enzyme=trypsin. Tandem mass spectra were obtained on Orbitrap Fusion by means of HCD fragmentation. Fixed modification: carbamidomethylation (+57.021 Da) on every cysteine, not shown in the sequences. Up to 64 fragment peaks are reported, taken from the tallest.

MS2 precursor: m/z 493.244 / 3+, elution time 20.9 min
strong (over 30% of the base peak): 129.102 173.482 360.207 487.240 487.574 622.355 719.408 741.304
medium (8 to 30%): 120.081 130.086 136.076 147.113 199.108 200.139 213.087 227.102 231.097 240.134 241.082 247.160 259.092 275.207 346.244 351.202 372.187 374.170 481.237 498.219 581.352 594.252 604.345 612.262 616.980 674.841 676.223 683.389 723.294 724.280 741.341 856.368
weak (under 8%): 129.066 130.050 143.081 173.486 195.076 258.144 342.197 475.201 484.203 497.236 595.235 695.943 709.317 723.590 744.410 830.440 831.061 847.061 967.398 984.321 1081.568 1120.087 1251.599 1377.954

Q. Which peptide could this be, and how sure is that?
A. {"EEEKNEPEFAKK": 0.99}

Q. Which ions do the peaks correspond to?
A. 120.081 -> Imm-F; 129.102 -> y1-H2O; 130.086 -> y1-NH3; 147.113 -> y1; 199.108 -> internal EP-CO; 200.139 -> internal AK; 227.102 -> internal EP; 231.097 -> a2; 240.134 -> internal EK-H2O; 241.082 -> b2-H2O; 247.160 -> y4^2; 258.144 -> internal EK; 259.092 -> b2; 275.207 -> y2; 346.244 -> y3; 351.202 -> y6-H2O^2; 360.207 -> y6^2; 372.187 -> internal EKN; 374.170 -> internal PEF; 484.203 -> b8-H2O^2; 487.240 -> prec-H2O^3; 487.574 -> prec-H2O^3 iso1; 498.219 -> b4-H2O; 604.345 -> y5-H2O; 612.262 -> b5-H2O; 622.355 -> y5; 674.841 -> y11^2; 719.408 -> y6; 741.304 -> b6-H2O; 830.440 -> y7-H2O; 856.368 -> b7; 967.398 -> b8-H2O

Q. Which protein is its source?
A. Phosphoglycerate kinase, chloroplastic (P41758), residues 186 to 197; number of other genes with the same peptide: 1.